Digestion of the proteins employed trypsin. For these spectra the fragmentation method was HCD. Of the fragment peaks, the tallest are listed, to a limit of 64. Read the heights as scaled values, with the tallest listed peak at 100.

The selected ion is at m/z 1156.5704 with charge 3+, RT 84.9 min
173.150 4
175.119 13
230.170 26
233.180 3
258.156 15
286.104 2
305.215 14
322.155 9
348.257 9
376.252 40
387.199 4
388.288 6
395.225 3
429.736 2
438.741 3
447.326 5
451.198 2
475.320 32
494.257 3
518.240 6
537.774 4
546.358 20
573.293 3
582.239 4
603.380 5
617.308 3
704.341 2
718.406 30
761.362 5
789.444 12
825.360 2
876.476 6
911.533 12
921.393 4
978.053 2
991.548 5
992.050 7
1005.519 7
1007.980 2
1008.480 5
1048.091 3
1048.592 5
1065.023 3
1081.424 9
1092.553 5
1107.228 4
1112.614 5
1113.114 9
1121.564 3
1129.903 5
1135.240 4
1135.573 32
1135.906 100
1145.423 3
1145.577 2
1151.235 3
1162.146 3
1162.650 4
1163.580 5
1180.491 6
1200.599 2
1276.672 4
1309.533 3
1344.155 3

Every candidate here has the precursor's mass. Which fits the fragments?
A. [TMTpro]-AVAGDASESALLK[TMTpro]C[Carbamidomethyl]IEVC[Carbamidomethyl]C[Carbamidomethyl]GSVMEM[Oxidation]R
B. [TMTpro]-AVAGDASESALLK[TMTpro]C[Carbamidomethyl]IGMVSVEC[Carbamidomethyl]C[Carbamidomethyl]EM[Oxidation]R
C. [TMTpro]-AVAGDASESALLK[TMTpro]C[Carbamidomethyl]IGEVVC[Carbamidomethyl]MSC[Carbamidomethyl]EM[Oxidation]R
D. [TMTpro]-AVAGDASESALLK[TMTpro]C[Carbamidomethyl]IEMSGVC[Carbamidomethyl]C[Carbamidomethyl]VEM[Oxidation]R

Candidate A: [TMTpro]-AVAGDASESALLK[TMTpro]C[Carbamidomethyl]IEVC[Carbamidomethyl]C[Carbamidomethyl]GSVMEM[Oxidation]R.

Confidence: almost certain
Fragment assignments: 376.252 [b1+] | 475.320 [b2+] | 718.406 [b5+] | 546.358 [b3+] | 258.156 [y2-CH4SO+] | 305.215 [tag ion] | 175.119 [y1+] | 911.533 [b13++] | 789.444 [b6+] | 1081.424 [y9-CH4SO+] | 348.257 [a1+] | 1113.114 [b16++ M+1] | 322.155 [y2+] | 992.050 [b14++ M+1] | 1005.519 [b8+] | 518.240 [y4-CH4SO+] | 1180.491 [y10-CH4SO+] | 876.476 [b7+] | 603.380 [b4+] | 447.326 [a2+] | 991.548 [b14++] | 1112.614 [b16++] | 1163.580 [b10+] | 761.362 [y7-CH4SO+] | 1048.592 [b15++ M+1] | 1092.553 [b9+] | 921.393 [y8-CH4SO+] | 1162.650 [b17++ M+1] | 1276.672 [b11+] | 1135.240 [precursor-CH4SO+++] | 387.199 [y3-CH4SO+] | 582.239 [y4+] | 1145.423 [y9+] | 617.308 [y5-CH4SO+] | 1309.533 [y11-CH4SO+] | 1048.091 [b15++] | 1162.146 [b17++] | 825.360 [y7+] | 1145.577 [b10-H2O+] | 451.198 [y3+] | 704.341 [y6-CH4SO+]